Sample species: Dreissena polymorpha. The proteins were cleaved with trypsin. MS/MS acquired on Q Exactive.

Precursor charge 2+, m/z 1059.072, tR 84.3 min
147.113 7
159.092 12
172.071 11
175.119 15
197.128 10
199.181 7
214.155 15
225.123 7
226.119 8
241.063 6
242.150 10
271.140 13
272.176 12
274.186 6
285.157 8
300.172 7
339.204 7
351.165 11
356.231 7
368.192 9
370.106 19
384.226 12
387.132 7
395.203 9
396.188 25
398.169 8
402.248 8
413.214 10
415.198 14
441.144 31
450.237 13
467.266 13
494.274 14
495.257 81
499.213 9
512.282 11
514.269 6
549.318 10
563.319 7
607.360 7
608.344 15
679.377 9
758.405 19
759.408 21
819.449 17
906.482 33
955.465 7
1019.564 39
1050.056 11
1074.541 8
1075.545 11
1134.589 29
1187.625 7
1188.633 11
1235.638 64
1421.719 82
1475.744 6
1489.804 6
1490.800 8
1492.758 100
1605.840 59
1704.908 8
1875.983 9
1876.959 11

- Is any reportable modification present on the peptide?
  No, there is none to report.

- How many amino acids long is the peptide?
  A total of 20 residues.

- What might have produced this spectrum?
  QLGNVIAWTDISGNVFGAVR (good)

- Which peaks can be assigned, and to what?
  159.09 [Imm-W] | 172.07 [int. GN] | 175.12 [y1] | 214.16 [a2] | 225.12 [b2-NH3] | 242.15 [b2] | 271.14 [int. GNV] | 274.19 [y2] | 285.16 [int. LGN] | 384.23 [int. LGNV] | 395.20 [b4-H2O] | 396.19 [b4-NH3] | 402.25 [y4] | 413.21 [b4] | 494.27 [b5-H2O] | 495.26 [b5-NH3] | 512.28 [b5] | 549.32 [y5] | 607.36 [b6-H2O] | 608.34 [b6-NH3] | 679.38 [b7-NH3] | 819.45 [y8] | 906.48 [y9] | 1019.56 [y10] | 1050.06 [precursor-H2O²⁺] | 1134.59 [y11] | 1235.64 [y12] | 1421.72 [y13] | 1475.74 [y14-NH3] | 1492.76 [y14] | 1605.84 [y15] | 1704.91 [y16] | 1875.98 [y18]